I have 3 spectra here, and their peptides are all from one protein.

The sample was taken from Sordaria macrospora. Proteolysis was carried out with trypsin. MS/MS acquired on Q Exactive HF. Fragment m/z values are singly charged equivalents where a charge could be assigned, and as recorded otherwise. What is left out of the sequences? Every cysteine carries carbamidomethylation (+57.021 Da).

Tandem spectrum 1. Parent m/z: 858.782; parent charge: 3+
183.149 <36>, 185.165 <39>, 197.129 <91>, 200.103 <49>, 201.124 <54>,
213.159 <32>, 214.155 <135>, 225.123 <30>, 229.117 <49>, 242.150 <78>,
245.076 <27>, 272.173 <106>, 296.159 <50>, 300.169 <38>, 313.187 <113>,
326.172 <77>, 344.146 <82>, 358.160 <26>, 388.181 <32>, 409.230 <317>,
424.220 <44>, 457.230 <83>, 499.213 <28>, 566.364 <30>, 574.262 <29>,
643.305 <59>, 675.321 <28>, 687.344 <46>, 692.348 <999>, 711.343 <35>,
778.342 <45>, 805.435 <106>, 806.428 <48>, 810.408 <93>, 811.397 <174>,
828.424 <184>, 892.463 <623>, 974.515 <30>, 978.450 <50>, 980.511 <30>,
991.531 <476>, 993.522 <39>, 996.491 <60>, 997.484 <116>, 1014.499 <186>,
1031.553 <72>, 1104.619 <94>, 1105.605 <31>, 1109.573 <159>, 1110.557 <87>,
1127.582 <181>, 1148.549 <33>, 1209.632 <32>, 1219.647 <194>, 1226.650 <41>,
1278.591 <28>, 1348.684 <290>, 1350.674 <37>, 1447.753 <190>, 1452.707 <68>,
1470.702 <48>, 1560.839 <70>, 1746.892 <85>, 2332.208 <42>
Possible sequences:
#1 QLAQSSNVWLVEDIVSLPADHPR (99%)
Peak labels: y6 (692.348), y8 (892.463), y9 (991.531), y3 (409.230), y12 (1348.684), y11 (1219.647), y13 (1447.753), b9 (1014.499), b8 (828.424), b10 (1127.582), b8-NH3 (811.397), b10-H2O (1109.573), a2 (214.155), b3 (313.187), y2 (272.173), y7 (805.435), y10 (1104.619), b8-H2O (810.408), b10-NH3 (1110.557), internal LVED (457.230), internal VED (344.146), b2 (242.150), y14 (1560.839), b13-H2O (1452.707), b9-H2O (996.491), internal SL (201.124), b3-NH3 (296.159), internal AQ (200.103), internal VE (229.117), b4-NH3 (424.220), b11 (1226.650), internal LV-CO (185.165), internal WL (300.169), b7-H2O (711.343), internal LV (213.159), b11-NH3 (1209.632), internal SSNV (388.181), b2-NH3 (225.123), y17^2 (980.511), y6-NH3 (675.321), internal ED (245.076), internal EDI (358.160)

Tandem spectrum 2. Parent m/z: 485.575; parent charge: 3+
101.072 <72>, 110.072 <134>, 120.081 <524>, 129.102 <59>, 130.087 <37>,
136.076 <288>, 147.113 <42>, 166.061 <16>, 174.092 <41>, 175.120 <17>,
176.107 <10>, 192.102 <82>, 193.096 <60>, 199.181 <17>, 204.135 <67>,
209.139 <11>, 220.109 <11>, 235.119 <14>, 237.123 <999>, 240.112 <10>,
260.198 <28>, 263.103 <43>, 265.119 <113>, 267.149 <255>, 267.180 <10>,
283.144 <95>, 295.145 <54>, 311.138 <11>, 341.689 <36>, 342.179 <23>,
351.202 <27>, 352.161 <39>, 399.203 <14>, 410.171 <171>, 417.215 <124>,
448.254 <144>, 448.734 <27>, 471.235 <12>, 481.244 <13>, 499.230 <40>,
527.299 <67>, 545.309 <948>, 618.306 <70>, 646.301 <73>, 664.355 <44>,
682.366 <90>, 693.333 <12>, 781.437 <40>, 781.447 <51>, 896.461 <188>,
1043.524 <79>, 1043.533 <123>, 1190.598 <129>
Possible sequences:
#1 TYFFDVHPPFGK (99%)
Peak labels: a2 (237.123), y5 (545.309), imm. F (120.081), imm. Y (136.076), internal FF-CO (267.149), y8 (896.461), internal FFD (410.171), y4 (448.254), imm. H (110.072), y10 (1190.598), y9 (1043.533), b2 (265.119), internal YF-CO (283.144), y6 (682.366), y2 (204.135), y1-H2O (129.102), internal FF (295.145), internal FD (263.103), y1 (147.113), y7 (781.437), internal FDVH (499.230), internal DVH (352.161), y1-NH3 (130.087), y6^2 (341.689), y8^2 (448.734), y3 (351.202), internal PPF (342.179), internal PPFG (399.203), internal HP (235.119), internal YF (311.138), y3^2 (176.107)

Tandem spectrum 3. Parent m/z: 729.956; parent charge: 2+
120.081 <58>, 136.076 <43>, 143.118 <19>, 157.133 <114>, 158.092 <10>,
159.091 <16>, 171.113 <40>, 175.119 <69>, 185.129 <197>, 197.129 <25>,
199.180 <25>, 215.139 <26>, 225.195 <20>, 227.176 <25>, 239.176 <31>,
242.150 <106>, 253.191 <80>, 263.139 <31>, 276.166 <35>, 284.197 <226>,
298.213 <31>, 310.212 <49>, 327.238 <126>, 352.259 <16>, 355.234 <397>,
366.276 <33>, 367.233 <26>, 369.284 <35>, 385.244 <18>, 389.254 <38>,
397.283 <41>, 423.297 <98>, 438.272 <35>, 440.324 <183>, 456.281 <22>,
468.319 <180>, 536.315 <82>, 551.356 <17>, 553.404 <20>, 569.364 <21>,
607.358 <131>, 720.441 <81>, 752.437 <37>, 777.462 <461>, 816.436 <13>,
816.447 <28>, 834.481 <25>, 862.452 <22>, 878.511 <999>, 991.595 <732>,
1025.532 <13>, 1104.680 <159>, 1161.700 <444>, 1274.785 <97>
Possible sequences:
#1 LALGLITGLAFLTR (99%)
Peak labels: y8 (878.511), y9 (991.595), y7 (777.462), y11 (1161.700), b4 (355.234), internal LGL (284.197), b2 (185.129), a5 (440.324), b5 (468.319), y10 (1104.680), y5 (607.358), a4 (327.238), a2 (157.133), internal ALG (242.150), y12 (1274.785), y4 (536.315), y6 (720.441), y1 (175.119), imm. F (120.081), internal LGLI (397.283), internal LG (171.113), y3 (389.254), y2 (276.166), b3 (298.213), internal IT (215.139), internal IT-H2O (197.129), internal LI-CO (199.180), internal LI (227.176), internal LG-CO (143.118), internal GLIT (385.244), y1-NH3 (158.092)

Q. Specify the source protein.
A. Dolichyl-phosphate-mannose--protein mannosyltransferase (SMACR_08483, A0A8S8ZXY6).

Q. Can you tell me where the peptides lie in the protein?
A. LALGLITGLAFLTR (54-67), TYFFDVHPPFGK (95-106), QLAQSSNVWLVEDIVSLPADHPR (508-530).

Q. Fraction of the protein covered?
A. 6% coverage, from 49 of 774 residues.